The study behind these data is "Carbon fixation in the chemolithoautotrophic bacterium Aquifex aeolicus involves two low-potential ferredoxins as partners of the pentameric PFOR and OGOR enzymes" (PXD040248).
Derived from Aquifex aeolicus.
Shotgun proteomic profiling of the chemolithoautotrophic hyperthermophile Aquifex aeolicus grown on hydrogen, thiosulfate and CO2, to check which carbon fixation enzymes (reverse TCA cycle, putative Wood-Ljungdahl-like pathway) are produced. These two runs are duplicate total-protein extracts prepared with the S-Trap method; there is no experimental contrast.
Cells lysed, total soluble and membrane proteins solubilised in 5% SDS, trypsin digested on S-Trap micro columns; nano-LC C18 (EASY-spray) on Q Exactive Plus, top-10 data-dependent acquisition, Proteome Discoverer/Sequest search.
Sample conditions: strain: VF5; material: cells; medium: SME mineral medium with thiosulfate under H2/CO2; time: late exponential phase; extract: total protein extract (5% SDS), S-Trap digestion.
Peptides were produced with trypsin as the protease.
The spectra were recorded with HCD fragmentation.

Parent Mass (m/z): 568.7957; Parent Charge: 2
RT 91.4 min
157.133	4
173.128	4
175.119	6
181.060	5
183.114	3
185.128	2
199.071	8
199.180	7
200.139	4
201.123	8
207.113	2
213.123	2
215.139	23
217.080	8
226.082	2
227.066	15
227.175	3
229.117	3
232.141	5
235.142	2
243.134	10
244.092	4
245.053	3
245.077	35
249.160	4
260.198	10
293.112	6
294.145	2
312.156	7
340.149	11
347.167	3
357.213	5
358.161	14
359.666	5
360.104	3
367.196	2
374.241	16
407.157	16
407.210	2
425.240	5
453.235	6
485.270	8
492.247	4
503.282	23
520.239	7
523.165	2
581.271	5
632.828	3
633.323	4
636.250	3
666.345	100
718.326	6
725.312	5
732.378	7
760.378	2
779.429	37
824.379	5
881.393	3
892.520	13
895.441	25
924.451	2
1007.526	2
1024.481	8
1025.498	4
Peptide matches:
* EDLLYENLK [0.99]
Elemental formula: C51H81N11O18 | Calculated mass: 1135.5761 Da | Intensity explained: 64% | Order taken from the database: E1-D2, L8-K9
Labelled peaks:
157.133	4 n/a
173.128	4 n/a
175.119	6 n/a
181.060	5 n/a
183.114	3 n/a
185.128	2 n/a
199.071	8 n/a
199.180	7 LL-CO internal
200.139	4 n/a
201.123	8 DL-CO internal
207.113	2 n/a
213.123	2 n/a
215.139	23 n/a
217.080	8 a2
226.082	2 EN-H2O internal
227.066	15 b2-H2O
227.175	3 LL internal
229.117	3 DL internal
232.141	5 n/a
235.142	2 n/a
243.134	10 n/a
244.092	4 EN internal
245.053	3 n/a
245.077	35 b2
249.160	4 n/a
260.198	10 y2
293.112	6 YE internal
294.145	2 n/a
312.156	7 n/a
340.149	11 b3-H2O
347.167	3 n/a
357.213	5 y3-NH3
358.161	14 b3
359.666	5 n/a
360.104	3 n/a
367.196	2 n/a
374.241	16 y3
407.157	16 YEN internal
407.210	2 n/a
425.240	5 n/a
453.235	6 b4-H2O
485.270	8 y4-H2O
492.247	4 n/a
503.282	23 y4
520.239	7 LYEN internal
523.165	2 n/a
581.271	5 n/a
632.828	3 n/a
633.323	4 n/a
636.250	3 n/a
666.345	100 y5
718.326	6 n/a
725.312	5 n/a
732.378	7 n/a
760.378	2 n/a
779.429	37 y6
824.379	5 n/a
881.393	3 n/a
892.520	13 y7
895.441	25 n/a
924.451	2 n/a
1007.526	2 n/a
1024.481	8 n/a
1025.498	4 n/a